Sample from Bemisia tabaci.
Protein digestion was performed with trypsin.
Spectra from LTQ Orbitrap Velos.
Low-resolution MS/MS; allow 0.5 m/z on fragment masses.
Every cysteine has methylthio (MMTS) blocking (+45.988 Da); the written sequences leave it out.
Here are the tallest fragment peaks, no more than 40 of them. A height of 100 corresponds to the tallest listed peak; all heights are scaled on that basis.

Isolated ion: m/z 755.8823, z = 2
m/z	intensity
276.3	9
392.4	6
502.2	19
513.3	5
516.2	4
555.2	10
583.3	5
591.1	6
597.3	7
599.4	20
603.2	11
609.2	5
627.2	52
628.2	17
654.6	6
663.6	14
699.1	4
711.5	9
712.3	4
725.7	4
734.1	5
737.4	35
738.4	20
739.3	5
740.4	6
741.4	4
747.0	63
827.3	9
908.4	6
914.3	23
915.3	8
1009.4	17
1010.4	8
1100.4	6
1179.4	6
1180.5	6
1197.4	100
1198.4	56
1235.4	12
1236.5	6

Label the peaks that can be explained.
y2 276.3, y4 502.2, b7 597.3, y11++ 599.4, y5 603.2, y12++ 663.6, y6 740.4, y6 iso1 741.4, precursor-H2O++ 747.0, y7 827.3, b10 908.4, y8 914.3, y8 iso1 915.3, b11 1009.4, b11 iso1 1010.4, y10 1100.4, y11-H2O 1179.4, y11 1197.4, y11 iso1 1198.4

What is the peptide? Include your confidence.
GGAKPSVSSHTPETR
Confidence: 99%

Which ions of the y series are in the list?
y2, y4, y5, y6, y7, y8, y10, y11 and y12.